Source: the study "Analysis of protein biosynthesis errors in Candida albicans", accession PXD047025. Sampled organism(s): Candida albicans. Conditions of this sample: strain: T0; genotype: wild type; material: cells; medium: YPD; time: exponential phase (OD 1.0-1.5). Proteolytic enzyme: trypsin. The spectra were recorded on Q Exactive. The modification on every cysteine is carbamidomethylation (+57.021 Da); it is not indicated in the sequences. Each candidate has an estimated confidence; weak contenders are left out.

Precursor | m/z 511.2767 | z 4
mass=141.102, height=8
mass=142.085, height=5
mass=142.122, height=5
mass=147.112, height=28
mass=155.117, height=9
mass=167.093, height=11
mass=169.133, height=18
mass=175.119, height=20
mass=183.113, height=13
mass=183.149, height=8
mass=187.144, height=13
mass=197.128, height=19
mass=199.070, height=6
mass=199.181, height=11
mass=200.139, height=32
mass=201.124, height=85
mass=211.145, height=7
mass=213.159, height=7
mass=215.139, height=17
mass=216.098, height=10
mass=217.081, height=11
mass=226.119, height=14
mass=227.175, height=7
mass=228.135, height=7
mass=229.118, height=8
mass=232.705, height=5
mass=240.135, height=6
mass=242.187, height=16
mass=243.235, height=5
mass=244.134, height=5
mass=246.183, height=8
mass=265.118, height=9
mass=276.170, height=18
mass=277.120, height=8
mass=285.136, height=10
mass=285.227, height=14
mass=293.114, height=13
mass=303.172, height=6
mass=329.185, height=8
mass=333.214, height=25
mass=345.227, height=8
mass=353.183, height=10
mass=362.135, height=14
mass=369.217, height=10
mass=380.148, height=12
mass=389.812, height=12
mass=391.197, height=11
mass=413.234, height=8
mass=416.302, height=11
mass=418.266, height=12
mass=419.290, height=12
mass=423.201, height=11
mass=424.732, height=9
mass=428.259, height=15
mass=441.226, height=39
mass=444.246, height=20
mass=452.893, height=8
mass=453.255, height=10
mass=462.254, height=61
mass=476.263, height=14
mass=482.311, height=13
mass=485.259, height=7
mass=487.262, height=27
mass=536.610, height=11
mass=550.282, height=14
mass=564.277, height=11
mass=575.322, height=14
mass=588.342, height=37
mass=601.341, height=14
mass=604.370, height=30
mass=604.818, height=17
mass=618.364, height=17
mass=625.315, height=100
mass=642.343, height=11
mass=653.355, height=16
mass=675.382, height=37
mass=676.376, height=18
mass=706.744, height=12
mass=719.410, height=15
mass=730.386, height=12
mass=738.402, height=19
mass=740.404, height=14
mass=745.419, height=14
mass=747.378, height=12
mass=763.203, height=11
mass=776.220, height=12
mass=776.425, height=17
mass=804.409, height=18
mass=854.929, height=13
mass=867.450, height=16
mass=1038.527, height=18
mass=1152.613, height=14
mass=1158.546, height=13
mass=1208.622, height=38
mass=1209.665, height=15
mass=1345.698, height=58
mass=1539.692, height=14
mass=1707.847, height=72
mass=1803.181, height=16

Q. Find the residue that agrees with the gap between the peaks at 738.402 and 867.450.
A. For a gap of 129.048, the match is glutamate (E), with residue mass 129.043.

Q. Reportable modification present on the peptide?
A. The answer is no.

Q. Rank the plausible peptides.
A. FKDALKPVFEELYESVK
Estimated confidence: very high

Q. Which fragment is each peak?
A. 147.112 y1 | 246.183 y2 | 333.214 y3 | 462.254 y4 | 625.315 y5 | 738.402 y6 | 867.450 y7 | 276.170 b2 | 391.197 b3 | 575.322 b5 | 444.246 y4-H2O